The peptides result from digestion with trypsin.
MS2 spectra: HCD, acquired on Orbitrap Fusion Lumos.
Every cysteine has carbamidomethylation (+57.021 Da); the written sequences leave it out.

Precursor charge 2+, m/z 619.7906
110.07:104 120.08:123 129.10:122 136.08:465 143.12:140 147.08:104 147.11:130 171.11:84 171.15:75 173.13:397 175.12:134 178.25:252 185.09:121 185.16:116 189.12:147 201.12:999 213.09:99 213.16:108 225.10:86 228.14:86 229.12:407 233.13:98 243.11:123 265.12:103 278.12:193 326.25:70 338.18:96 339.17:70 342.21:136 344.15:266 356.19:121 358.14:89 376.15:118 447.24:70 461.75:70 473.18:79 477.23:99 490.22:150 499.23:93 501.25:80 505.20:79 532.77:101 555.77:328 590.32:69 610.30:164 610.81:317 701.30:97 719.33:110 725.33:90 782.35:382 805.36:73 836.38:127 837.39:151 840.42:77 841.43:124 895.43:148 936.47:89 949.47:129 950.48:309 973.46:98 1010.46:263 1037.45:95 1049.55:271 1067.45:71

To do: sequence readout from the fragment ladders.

The precursor is at m/z 619.7906, its charge is 2+, and its neutral mass is 1237.567 Da.

The y ions, taken from the C-terminus, build up from water plus a proton (19.018):
y1 147.11: +128.09 = K
y3 447.24: +300.13 = possibly H + Y, or N + W
y4 610.30: +163.06 = Y
y5 725.33: +115.03 = D
y6 782.35: +57.02 = G
y7 895.43: +113.08 = L/I
y8 1010.46: +115.03 = D
Remaining mass between the last y ion and MH+: 228.11 = possibly D + L/I, or E + V

b ladder from the N-terminus, baseline proton = 1.007:
b2 229.12: +228.11 = possibly D + L/I, or E + V, or M + P
b3 344.15: +115.03 = D

These singly charged ions give only part of the sequence: [gap 228.11]DLGDY[gap 300.13]K. Any L could be I.

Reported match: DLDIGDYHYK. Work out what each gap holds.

Gap 228.11 -> DL (228.111)
Gap 300.13 -> HY (300.122)
Whole peptide: calculated 1237.562 Da, measured 1237.567.

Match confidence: confident
Assigned peaks: 201.12 [a2] | 136.08 [imm. Y] | 229.12 [b2] | 782.35 [y6] | 344.15 [b3] | 1010.46 [y8] | 610.30 [y4] | 895.43 [y7] | 342.21 [internal LDI] | 147.11 [y1] | 129.10 [y1-H2O] | 110.07 [imm. H] | 725.33 [y5] | 473.18 [internal GDYH] | 447.24 [y3]